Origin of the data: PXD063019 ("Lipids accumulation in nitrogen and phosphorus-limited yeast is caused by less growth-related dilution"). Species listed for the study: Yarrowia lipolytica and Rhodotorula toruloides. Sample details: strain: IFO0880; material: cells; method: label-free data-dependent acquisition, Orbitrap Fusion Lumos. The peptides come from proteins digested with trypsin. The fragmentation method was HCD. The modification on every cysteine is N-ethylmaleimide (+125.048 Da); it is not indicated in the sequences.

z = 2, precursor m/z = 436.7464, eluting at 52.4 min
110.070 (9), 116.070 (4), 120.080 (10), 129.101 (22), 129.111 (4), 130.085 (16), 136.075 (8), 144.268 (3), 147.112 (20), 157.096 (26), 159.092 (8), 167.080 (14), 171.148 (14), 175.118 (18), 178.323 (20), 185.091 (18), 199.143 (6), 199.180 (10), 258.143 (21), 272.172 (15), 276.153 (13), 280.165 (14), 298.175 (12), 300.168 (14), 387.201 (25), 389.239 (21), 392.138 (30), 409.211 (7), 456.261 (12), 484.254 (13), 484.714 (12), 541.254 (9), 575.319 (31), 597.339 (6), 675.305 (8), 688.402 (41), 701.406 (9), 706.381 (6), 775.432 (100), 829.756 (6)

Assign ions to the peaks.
[(147.11, "y1 +K"), (276.15, "y2 +E"), (389.24, "y3 +I"), (575.32, "y4 +W"), (688.40, "y5 +L"), (775.43, "y6 +S"), (185.09, "b2 +PS"), (298.18, "b3 +L"), (484.25, "b4 +W"), (597.34, "b5 +I"), (129.10, "y1-H2O"), (130.09, "y1-NH3"), (258.14, "y2-H2O"), (167.08, "b2-H2O"), (280.17, "b3-H2O"), (157.10, "a2"), (456.26, "a4"), (272.17, "internal-LW-CO"), (300.17, "internal-LW"), (387.20, "internal-SLW"), (159.09, "W immonium")]

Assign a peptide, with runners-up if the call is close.
PSLWIEK
Est. probability: 0.99
Other possibilities: none

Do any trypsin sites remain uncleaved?
None.